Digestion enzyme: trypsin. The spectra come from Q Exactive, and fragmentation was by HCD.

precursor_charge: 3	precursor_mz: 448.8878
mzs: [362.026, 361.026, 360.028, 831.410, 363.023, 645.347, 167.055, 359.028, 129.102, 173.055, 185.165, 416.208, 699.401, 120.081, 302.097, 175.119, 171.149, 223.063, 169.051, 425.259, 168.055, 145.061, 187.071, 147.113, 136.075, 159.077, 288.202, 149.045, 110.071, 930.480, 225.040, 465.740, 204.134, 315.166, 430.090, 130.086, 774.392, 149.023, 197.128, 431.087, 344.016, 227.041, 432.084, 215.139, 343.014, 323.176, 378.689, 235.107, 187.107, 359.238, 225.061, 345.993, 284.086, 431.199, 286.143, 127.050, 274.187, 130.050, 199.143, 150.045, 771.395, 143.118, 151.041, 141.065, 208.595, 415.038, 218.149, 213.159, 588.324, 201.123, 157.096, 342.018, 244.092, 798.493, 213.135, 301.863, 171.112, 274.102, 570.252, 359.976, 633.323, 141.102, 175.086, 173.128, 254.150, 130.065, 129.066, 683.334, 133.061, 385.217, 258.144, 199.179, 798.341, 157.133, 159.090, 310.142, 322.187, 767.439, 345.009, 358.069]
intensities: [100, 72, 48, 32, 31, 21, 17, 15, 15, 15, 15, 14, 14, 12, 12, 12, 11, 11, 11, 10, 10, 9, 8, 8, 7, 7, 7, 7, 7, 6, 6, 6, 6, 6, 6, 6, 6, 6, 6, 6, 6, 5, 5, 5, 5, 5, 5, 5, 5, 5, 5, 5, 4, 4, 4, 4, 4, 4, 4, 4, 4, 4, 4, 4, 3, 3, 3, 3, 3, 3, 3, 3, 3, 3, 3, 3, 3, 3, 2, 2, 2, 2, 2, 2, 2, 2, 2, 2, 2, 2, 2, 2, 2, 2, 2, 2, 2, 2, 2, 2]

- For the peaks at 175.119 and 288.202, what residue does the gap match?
  The two peaks differ by 113.083; this matches leucine or isoleucine (L/I), residue mass 113.084.

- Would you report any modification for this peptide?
  None to report.

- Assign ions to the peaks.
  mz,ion
110.071,H immonium
136.075,Y immonium
145.061,a2
173.055,b2
175.119,y1
213.135,y3^2+
244.092,internal GEG
274.102,a3
284.086,b3-18
288.202,y2
302.097,b3
323.176,y5^2+
378.689,y6-18^2+
416.208,y7^2+
425.259,y3
465.740,y8^2+
588.324,y4
645.347,y5
774.392,y6
831.410,y7
930.480,y8

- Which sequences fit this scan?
  #1 DGEIVGEGYHLR: 90%

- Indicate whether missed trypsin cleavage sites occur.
  Zero missed sites.

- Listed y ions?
  y1, y2, y3, y4, y5, y6, y7 and y8.

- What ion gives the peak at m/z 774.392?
  m/z 774.392 represents y6, namely the last 6 residues (EGYHLR), charge 1+.